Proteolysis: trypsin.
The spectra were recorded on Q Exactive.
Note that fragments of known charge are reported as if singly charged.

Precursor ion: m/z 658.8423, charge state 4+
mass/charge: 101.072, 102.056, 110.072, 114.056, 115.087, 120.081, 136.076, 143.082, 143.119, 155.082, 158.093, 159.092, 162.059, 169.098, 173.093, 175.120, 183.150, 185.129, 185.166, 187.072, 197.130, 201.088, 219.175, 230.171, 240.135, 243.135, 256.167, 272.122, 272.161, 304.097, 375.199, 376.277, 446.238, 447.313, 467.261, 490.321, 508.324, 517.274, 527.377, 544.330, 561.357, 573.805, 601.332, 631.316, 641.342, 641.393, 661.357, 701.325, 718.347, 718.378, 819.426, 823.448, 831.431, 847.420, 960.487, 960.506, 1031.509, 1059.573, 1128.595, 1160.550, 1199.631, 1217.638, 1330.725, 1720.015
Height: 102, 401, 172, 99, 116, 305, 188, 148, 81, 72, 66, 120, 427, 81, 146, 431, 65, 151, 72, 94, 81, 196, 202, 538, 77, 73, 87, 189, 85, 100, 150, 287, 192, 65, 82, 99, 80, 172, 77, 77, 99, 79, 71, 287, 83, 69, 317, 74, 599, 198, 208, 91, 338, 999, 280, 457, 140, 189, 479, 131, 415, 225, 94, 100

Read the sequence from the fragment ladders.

The precursor has m/z 658.8423 and charge 4+, which gives a neutral mass of 2631.340 Da.

The y ions, taken from the C-terminus, build up from water plus a proton (19.018):
y1 175.120: +156.102 = R
y3 375.199: +200.079 = a gap, perhaps A + E
y4 446.238: +71.039 = A
y5 517.274: +71.036 = A
y6 631.316: +114.042 = N
y7 718.347: +87.031 = S
y8 831.431: +113.084 = L/I
y9 960.487: +129.056 = E
y10 1031.509: +71.022 = A
y11 1160.550: +129.041 = E
Step from the last y ion to MH+: 1471.80 = a gap, not read here

With a proton (1.007) as the starting point, the b ladder from the N-terminus reads:
b? 304.097: +303.090 = a gap, not read here
b? 661.357: +357.260 = K(+229.16)
b? 718.378: +57.021 = G
b? 847.420: +129.042 = E
b? 960.506: +113.086 = L/I
b? 1059.573: +99.067 = V
b? 1217.638: +158.065 = a gap, perhaps A + S, or G + T
b? 1330.725: +113.087 = L/I

From b 1330.725, y 1160.550 and the neutral mass: 142.08 = possibly A + A

Reading, N- to C-terminus: (303.090 Da)K(tmt)GELV(158.065 Da)L(142.08 Da)EAELSNAA(200.079 Da)R (unresolved stretches are given as masses). I and L are not distinguished.

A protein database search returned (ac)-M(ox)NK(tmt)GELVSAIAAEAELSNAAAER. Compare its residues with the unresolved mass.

The gap of 303.090 is (ac)-M(ox)N, calculated 303.089.
The gap of 158.065 is SA, calculated 158.069.
The gap of 142.08 is AA, calculated 142.074.
The gap of 200.079 is AE, calculated 200.080.
The peptide's calculated mass is 2631.338 Da.

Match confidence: 99%
Labelled peaks:
102.056: Imm-E
115.087: internal AA-CO
143.082: internal AA
158.093: y1-NH3
162.059: a1
173.093: internal AE-CO
175.120: y1
185.129: internal AI
187.072: internal GE
201.088: internal AE
230.171: whole tag
243.135: internal EL
256.167: internal AIA
272.122: internal AAE
272.161: internal SAI
304.097: b2
375.199: y3
446.238: y4
517.274: y5
544.330: internal K(tmt)GE
573.805: b8++
631.316: y6
661.357: b3
701.325: y7-NH3
718.347: y7
718.378: b4
819.426: a5
831.431: y8
847.420: b5
960.487: y9
960.506: b6
1031.509: y10
1059.573: b7
1128.595: b8-H2O
1160.550: y11
1199.631: b9-H2O
1217.638: b9
1330.725: b10